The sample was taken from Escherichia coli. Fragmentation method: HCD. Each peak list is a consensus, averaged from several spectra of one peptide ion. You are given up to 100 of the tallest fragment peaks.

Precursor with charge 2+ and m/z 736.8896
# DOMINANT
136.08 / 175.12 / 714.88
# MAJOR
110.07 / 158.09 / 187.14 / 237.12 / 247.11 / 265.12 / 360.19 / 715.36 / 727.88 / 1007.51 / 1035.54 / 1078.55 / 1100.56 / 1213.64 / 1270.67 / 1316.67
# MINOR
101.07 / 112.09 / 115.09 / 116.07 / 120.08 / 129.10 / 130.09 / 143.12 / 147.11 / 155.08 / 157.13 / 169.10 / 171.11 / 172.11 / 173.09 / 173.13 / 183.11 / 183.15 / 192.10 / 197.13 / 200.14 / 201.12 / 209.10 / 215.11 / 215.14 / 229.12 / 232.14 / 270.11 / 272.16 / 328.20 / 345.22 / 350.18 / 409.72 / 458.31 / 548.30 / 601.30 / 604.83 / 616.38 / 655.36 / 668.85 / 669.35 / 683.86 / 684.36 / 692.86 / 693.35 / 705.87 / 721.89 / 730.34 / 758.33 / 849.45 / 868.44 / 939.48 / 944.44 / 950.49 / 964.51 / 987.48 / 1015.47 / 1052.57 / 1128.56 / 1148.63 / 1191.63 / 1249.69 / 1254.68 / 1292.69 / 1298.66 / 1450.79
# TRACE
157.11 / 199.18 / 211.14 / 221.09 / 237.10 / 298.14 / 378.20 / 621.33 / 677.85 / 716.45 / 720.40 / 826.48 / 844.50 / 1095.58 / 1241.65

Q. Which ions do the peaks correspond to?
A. 175.12 y1; 232.14 y2; 345.22 y3; 458.31 y4; 616.38 y6; 1095.58 y11; 548.30 y11++; 604.83 y12++; 655.36 y13++; 265.12 b2; 378.20 b3; 758.33 b7; 944.44 b9; 1015.47 b10; 1128.56 b11; 1241.65 b12; 1298.66 b13; 157.11 y1-H2O; 158.09 y1-NH3; 215.11 y2-NH3; 328.20 y3-NH3; 849.45 y8-NH3; 950.49 y9-NH3; 1007.51 y10-NH3; 1078.55 y11-NH3; 1191.63 y12-NH3; 1292.69 y13-NH3; 247.11 b2-H2O; 360.19 b3-H2O; 237.12 a2; 730.34 a7; 987.48 a10; 1100.56 a11; 1213.64 a12; 1270.67 a13; 727.88 prec-H2O++; 143.12 internal-LG-CO; 171.11 internal-LG; 187.14 internal-TL-CO; 197.13 internal-TL-H2O; 215.14 internal-TL; 272.16 internal-SAL; 112.09 immonium R-NH3; 136.08 immonium Y

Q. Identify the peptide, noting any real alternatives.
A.
* YTLAGTEVSALLGR with a sodium ion in place of a proton (+21.982 Da); the site is not settled 99%

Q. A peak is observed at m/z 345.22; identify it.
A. The annotation at m/z 345.22 is y3, which stands for the last 3 residues (LGR), charge 1+.

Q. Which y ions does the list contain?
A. y1, y2, y3, y4, y6, y11, y12 and y13.

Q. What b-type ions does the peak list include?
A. b2, b3, b7, b9, b10, b11, b12 and b13.

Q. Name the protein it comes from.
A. ATP synthase subunit beta (atpD, P0ABB4), residues 248 to 261.